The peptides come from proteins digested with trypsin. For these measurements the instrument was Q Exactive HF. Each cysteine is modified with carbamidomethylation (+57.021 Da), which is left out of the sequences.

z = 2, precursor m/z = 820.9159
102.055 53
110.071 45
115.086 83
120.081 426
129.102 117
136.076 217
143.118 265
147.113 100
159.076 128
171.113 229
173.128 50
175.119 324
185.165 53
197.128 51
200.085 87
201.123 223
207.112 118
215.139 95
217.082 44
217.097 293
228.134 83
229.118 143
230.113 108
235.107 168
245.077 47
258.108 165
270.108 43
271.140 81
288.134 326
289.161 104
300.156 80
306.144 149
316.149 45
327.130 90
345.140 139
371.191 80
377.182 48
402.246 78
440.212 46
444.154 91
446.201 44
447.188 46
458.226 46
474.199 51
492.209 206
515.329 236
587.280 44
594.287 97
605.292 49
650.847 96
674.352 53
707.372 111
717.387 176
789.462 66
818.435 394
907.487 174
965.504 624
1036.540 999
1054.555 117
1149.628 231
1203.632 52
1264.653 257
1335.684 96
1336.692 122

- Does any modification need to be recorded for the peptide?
  No.

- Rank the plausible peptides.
  FSAADIAFTSDLINR (very high, 99%)

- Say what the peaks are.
  1036.540 is y9, 965.504 is y8, 120.081 is immonium F, 818.435 is y7, 288.134 is b3-H2O, 175.119 is y1, 217.097 is b2-H2O, 1264.653 is y11, 515.329 is y4, 1149.628 is y10, 201.123 is int DI-CO, 492.209 is b5, 717.387 is y6, 235.107 is b2, 258.108 is int AAD, 306.144 is b3, 229.118 is int DI, 345.140 is int SAAD, 159.076 is int SA, 1336.692 is y12 M+1, 207.112 is a2, 230.113 is int SAA, 289.161 is y2, 1335.684 is y12, 228.134 is int IN, 371.191 is int AADI, 300.156 is int ADI, 402.246 is y3, 474.199 is b5-H2O, 605.292 is b6, 377.182 is b4, 316.149 is int SDL, 587.280 is b6-H2O

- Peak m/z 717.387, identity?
  The identity of the m/z 717.387 peak is y6: the last 6 residues (SDLINR), charge 1+.

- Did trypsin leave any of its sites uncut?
  None.

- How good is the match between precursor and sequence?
  The error is -2.0 ppm relative to the theoretical m/z of 820.9176.

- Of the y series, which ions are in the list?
  y1, y2, y3, y4, y6, y7, y8, y9, y10, y11 and y12.